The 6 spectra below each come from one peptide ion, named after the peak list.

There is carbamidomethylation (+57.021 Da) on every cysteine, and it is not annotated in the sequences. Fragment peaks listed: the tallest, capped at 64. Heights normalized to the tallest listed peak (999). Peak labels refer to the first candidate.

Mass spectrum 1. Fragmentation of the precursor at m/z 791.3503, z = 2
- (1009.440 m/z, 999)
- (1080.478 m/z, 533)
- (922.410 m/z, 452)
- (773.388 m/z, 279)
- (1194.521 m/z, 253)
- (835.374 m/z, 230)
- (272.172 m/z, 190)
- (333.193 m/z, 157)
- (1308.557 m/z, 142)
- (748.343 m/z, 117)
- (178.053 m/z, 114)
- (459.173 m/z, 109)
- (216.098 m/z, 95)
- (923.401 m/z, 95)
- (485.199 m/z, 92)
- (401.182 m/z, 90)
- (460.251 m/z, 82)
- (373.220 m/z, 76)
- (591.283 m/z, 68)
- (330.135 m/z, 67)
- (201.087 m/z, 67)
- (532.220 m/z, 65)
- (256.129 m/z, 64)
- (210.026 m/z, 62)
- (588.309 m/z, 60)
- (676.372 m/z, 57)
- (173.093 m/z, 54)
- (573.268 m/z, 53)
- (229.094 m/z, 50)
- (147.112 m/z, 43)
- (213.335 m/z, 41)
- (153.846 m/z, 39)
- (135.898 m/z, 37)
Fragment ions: 1009.44: y9; 1080.48: y10; 922.41: y8; 1194.52: y11; 835.37: y7; 272.17: y2; 1308.56: y12; 748.34: y6; 216.10: int. TN; 485.20: b5-NH3; 401.18: int. TNNA; 460.25: y4; 373.22: y3; 256.13: b3-H2O; 588.31: y5; 173.09: b2; 573.27: b6; 229.09: int. NN
Interpretation: ATTNNASSSCQSTPR 0.99

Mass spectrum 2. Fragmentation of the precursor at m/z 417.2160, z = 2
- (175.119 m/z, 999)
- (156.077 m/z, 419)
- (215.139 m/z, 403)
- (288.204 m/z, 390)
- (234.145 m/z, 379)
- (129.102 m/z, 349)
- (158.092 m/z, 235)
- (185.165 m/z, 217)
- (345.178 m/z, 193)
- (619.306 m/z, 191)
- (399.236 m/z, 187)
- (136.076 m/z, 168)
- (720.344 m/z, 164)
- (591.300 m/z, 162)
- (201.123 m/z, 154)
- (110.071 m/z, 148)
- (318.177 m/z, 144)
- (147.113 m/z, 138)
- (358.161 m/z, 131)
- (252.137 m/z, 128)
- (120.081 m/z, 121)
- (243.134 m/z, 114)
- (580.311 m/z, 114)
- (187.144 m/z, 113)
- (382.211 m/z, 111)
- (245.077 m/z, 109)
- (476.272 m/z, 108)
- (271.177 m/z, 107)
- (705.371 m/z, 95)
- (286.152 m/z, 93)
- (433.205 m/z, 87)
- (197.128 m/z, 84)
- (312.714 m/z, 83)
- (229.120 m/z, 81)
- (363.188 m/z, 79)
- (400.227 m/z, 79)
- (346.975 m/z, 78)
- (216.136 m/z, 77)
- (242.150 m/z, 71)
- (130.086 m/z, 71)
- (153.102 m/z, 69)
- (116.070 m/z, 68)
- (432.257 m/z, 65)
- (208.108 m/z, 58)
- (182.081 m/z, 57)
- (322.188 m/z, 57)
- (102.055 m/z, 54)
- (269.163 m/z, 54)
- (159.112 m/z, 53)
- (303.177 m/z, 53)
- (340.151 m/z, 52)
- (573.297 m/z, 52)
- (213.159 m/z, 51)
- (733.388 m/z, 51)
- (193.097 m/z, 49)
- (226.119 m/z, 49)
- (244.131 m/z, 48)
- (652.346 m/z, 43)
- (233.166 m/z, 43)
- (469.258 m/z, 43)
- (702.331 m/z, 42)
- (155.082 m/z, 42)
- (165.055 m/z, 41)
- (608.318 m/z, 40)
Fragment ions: 215.14: a2; 234.15: y2; 129.10: y1-H2O; 345.18: y3-H2O; 720.34: y6; 591.30: y5; 147.11: y1; 358.16: b3; 243.13: b2; 476.27: y4; 363.19: y3; 216.14: y2-H2O; 130.09: y1-NH3; 102.06: immonium E; 340.15: b3-H2O; 702.33: y6-H2O
Interpretation: LEDLESK 0.99

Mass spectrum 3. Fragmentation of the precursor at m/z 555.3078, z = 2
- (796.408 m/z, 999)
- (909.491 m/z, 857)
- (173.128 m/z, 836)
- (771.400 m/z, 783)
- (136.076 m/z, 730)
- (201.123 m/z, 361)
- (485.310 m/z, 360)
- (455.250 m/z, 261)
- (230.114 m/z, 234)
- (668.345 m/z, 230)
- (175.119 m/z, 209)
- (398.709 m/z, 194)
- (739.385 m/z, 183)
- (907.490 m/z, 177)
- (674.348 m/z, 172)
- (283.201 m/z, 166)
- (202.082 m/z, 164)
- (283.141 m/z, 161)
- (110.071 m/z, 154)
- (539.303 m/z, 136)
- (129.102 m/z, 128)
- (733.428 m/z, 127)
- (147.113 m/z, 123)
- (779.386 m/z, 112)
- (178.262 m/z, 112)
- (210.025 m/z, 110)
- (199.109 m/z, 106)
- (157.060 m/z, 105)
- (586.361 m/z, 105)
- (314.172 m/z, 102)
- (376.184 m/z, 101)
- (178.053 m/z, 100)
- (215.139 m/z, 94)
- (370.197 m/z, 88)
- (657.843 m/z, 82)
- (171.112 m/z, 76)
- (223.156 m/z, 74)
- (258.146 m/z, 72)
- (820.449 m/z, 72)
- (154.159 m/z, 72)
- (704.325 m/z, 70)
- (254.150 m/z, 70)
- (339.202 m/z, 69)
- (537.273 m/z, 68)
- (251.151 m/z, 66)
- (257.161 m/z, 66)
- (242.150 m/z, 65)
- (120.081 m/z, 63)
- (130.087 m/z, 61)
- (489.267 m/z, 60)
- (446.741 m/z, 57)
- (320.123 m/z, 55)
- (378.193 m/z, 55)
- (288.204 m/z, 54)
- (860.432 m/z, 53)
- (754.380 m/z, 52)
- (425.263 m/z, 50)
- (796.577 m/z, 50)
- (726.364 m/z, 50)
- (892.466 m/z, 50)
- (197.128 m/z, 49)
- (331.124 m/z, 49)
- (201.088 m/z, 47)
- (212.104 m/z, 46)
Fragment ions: 796.41: y7; 909.49: y8; 173.13: a2; 201.12: b2; 455.25: y8++; 668.35: y5; 175.12: y1; 398.71: y7++; 739.39: y6; 110.07: immonium H; 539.30: y4; 779.39: y7-NH3; 370.20: y6++; 171.11: int. LG; 223.16: int. HL-CO; 251.15: int. HL; 242.15: int. LGA; 446.74: y8-NH3++; 288.20: y2; 425.26: y3; 892.47: y8-NH3; 201.09: int. AE
Interpretation: SILGAENHLR 0.99

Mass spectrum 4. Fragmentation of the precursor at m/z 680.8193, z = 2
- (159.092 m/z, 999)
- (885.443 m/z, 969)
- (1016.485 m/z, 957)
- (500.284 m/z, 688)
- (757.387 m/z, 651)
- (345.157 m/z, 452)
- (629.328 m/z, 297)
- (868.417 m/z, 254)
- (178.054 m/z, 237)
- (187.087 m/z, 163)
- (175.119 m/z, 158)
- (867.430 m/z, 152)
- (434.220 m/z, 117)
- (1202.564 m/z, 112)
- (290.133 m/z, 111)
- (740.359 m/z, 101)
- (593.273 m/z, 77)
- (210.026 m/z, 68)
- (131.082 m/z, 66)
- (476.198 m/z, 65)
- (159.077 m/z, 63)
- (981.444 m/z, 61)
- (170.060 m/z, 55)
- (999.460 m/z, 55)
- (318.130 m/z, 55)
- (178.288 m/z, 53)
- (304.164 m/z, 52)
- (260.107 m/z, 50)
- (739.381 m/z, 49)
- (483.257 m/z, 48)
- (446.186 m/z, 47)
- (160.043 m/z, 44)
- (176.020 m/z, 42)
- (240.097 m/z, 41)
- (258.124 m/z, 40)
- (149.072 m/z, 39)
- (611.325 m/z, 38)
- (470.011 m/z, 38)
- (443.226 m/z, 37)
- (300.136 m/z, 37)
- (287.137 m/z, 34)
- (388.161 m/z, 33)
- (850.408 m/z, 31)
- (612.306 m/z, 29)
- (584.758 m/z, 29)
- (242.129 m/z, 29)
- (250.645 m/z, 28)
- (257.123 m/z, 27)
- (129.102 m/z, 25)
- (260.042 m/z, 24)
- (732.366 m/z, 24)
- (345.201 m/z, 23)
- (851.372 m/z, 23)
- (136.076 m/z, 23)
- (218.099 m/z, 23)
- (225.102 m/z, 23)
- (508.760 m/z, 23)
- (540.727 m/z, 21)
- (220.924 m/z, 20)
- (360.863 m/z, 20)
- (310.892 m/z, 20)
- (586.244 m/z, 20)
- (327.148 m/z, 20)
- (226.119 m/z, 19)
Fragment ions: 159.09: immonium W; 885.44: y7; 1016.49: y8; 500.28: y4; 757.39: y6; 345.16: b3; 629.33: y5; 868.42: y7-NH3; 175.12: y1; 867.43: y7-H2O; 434.22: y7-H2O++; 1202.56: y9; 290.13: int. WM-CO; 740.36: y6-NH3; 593.27: y9-NH3++; 131.08: a2; 476.20: b4; 159.08: b2; 999.46: y8-NH3; 318.13: int. WM; 304.16: y2; 260.11: int. MQ; 739.38: y6-H2O; 483.26: y4-NH3; 446.19: int. WMQ; 258.12: int. AW; 443.23: y7++; 287.14: y2-NH3; 612.31: y5-NH3; 257.12: int. QQ; 586.24: b5-H2O; 327.15: b3-H2O
Interpretation: SAWMQQEPVER 0.99

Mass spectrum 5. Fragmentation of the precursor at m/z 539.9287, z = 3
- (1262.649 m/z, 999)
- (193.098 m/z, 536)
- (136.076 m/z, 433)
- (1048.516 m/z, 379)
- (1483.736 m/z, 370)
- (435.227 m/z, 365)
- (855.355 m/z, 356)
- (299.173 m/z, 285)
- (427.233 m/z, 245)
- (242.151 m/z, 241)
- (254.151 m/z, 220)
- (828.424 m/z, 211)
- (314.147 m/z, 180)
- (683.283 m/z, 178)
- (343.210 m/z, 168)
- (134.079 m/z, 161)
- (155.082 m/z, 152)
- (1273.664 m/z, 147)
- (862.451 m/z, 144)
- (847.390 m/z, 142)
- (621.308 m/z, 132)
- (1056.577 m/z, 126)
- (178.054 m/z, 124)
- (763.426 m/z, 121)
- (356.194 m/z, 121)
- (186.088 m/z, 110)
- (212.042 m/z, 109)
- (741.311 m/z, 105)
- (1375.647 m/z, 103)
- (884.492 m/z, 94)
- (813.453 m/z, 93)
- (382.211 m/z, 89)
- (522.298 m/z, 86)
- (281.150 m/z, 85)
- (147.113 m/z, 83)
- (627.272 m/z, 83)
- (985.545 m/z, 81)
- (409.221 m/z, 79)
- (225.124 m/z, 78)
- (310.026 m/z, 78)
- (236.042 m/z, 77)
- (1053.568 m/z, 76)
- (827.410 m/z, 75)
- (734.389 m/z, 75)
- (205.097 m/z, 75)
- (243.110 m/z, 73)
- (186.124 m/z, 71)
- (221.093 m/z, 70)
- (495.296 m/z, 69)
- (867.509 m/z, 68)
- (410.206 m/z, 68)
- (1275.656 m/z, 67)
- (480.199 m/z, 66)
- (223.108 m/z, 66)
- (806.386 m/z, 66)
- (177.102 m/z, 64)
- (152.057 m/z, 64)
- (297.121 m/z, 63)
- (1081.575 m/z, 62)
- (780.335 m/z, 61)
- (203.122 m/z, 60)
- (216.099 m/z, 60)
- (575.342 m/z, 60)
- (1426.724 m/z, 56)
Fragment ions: 242.15: b2; 1056.58: y10; 884.49: y8; 813.45: y7; 147.11: y1; 985.55: y9; 225.12: b2-NH3; 575.34: y5
Interpretation: LQCCATATHTDVLK 0.90

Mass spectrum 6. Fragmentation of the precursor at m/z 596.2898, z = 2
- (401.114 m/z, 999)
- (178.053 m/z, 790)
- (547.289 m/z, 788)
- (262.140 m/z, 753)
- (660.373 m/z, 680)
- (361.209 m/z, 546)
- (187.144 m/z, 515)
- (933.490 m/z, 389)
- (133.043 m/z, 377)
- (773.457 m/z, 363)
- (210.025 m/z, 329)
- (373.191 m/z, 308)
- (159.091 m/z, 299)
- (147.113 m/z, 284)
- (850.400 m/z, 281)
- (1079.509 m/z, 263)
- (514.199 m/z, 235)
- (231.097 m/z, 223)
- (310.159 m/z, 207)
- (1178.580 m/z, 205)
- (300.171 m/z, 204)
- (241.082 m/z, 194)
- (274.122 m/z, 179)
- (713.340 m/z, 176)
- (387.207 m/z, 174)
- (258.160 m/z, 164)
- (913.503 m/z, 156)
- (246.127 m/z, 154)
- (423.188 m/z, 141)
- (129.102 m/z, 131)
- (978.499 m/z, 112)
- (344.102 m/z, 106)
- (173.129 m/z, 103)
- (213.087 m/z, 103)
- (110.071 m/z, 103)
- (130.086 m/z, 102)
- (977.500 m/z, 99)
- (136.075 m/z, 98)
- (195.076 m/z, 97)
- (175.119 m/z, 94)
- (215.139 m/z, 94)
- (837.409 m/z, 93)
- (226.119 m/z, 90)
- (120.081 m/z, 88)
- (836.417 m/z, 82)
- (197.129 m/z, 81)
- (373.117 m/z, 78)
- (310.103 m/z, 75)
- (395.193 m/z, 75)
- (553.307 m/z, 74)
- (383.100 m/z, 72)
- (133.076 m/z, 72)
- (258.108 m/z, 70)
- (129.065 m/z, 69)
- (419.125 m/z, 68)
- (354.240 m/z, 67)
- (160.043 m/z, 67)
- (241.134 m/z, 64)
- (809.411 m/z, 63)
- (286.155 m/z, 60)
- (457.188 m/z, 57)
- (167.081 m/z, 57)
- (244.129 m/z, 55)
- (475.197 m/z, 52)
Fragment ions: 401.11: b3-H2O; 547.29: y4; 262.14: y2; 660.37: y5; 361.21: y3; 933.49: y7; 133.04: immonium C(cam); 773.46: y6; 159.09: immonium W; 147.11: y1; 514.20: b4-H2O; 231.10: a2; 300.17: int. LW; 241.08: b2-H2O; 274.12: int. CL; 387.21: int. CLL; 258.16: int. WV-CO; 246.13: int. CL-CO; 129.10: y1-H2O; 130.09: y1-NH3; 419.13: b3; 286.16: int. WV; 244.13: y2-H2O
Interpretation: EECLLWVDK 0.99

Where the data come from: Derived from Mus musculus. Digestion was done with trypsin. Run on Orbitrap Fusion Lumos. The software merged each recognised isotope cluster into one peak at charge 1.